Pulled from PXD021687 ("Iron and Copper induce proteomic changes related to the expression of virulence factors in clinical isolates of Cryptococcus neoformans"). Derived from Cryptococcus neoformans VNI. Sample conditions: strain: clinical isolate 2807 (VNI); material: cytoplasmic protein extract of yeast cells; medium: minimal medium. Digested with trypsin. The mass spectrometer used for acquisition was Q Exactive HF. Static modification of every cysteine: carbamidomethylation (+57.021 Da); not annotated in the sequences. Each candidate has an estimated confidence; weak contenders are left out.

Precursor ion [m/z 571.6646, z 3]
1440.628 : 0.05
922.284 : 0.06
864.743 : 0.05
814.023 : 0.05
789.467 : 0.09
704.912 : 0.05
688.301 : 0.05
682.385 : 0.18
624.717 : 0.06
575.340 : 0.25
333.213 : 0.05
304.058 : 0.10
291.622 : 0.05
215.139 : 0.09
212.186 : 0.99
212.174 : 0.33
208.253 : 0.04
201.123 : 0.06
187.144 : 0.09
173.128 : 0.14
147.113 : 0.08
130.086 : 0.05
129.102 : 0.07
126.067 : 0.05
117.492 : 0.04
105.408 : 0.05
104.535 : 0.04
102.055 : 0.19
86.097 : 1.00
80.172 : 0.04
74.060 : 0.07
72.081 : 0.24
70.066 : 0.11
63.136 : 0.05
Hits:
1. SIRPLDIETIIESVK, 90%
Modifications: none
Precursor error: -0.0 ppm
Bond coverage: 6 of 14
From protein: Pyruvate dehydrogenase E1 component subunit beta (CNAG_05059, J9VJC0)
Protein positions: 307-321
Organism: Cryptococcus neoformans
Neutral mass: 1711.972 Da
Stretches of unproven order: S1-I2, R3-D6, I7-E8, T9-I10, I11-E12, S13-V14
Assignments:
immonium P	70.066
immonium V	72.081
y(1)²⁺	74.060
immonium L/I	86.097
immonium E	102.055
y(1)-H2O	129.102
y(1)-NH3	130.086
y(1)	147.113
a(2)	173.128
int TI-CO	187.144
b(2)	201.123
int TI	215.139
y(3)	333.213
y(5)	575.340
b(6)	682.385
y(7)	789.467